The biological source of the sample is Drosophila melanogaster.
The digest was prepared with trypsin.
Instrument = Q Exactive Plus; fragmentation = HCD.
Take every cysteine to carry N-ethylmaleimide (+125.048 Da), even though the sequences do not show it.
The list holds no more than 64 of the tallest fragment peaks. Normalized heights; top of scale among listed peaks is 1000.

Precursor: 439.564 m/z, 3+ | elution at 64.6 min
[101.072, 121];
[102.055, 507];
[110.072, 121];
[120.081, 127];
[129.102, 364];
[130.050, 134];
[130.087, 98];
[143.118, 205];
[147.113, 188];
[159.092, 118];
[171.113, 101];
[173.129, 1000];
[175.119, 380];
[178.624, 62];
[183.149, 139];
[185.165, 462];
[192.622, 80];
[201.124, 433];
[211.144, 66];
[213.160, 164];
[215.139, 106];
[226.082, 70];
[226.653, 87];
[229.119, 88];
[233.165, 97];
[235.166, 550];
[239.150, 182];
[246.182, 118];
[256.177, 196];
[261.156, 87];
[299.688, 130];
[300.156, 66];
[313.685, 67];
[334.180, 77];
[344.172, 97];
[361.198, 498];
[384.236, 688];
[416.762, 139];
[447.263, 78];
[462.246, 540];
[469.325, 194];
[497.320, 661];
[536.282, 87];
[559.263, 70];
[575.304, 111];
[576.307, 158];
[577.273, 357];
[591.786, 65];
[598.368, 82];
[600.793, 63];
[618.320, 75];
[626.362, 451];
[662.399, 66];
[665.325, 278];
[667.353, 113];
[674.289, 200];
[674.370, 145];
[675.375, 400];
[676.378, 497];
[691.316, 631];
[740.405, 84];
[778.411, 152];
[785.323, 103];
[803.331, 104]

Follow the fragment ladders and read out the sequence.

The precursor m/z of 439.564 at charge 3+ translates to a neutral mass of 1315.670 Da.

Beginning at water plus a proton (19.018), read the y ions from the C-terminus:
y1 175.119: +156.101 = R
y2 361.198: +186.079 = W
y3 462.246: +101.048 = T
y4 577.273: +115.027 = D
y5 691.316: +114.043 = N
From the final y ion to the full peptide (MH+): 625.36 = an open gap

From a start of one proton (1.007), the b ions read from the N-terminal end:
b2 256.177: +255.170 = perhaps R + V (order unknown)
b3 384.236: +128.059 = Q
b4 497.320: +113.084 = L/I
b5 626.362: +129.042 = E
b6 740.405: +114.043 = N

So far the sequence reads [gap 255.170]QLENDTWR, with masses in place of the unread parts. Leu and Ile weigh the same, so both are written L.

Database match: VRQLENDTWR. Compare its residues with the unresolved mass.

255.170 Da is VR, whose residues add up to 255.170.
Total: 1315.663 Da calculated, 1315.670 Da from the precursor.

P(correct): 0.99
Fragment assignments: 384.236 (b3), 497.320 (b4), 691.316 (y5), 462.246 (y3), 102.055 (imm E), 361.198 (y2), 626.362 (b5), 175.119 (y1), 577.273 (y4), 674.289 (y5-NH3), 256.177 (b2), 469.325 (a4), 239.150 (b2-NH3), 120.081 (b2-NH3++), 101.072 (imm Q), 159.092 (imm W), 803.331 (y6-NH3), 344.172 (y2-NH3), 740.405 (b6), 598.368 (a5), 192.622 (b3++), 559.263 (y4-H2O), 313.685 (b5++), 600.793 (y9-NH3++)